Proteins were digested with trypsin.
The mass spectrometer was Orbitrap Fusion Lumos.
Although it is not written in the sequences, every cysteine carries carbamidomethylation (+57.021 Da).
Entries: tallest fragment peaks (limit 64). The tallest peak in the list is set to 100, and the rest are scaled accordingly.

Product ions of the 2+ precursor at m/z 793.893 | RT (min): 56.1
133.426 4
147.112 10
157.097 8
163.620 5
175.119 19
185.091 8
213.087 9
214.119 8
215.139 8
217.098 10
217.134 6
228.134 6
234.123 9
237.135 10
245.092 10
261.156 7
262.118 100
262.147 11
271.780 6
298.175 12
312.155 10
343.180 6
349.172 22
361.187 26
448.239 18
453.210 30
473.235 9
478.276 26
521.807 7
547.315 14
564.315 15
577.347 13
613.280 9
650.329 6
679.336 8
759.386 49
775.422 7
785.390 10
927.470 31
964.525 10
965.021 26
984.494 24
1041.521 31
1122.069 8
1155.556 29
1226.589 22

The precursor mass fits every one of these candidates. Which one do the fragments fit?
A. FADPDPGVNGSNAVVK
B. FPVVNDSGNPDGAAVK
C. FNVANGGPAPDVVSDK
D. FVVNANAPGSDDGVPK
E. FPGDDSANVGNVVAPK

FNVANGGPAPDVVSDK, candidate C. b and y ions matched in the spectrum: 1 for A, 1 for B, 12 for C, 1 for D and 1 for E.

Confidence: firm, 99%
Peak annotations: y1 (147.11); y3 (349.17); y4 (448.24); y5 (547.32); y7 (759.39); y9 (927.47); y10 (984.49); y11 (1041.52); y12 (1155.56); y13 (1226.59); b2 (262.12); b3 (361.19); b2-NH3 (245.09); b3-H2O (343.18); a2 (234.12); precursor-NH3++ (785.39); PD-CO internal (185.09); PD internal (213.09); NV internal (214.12); PDV internal (312.16); PDVVSD internal (613.28)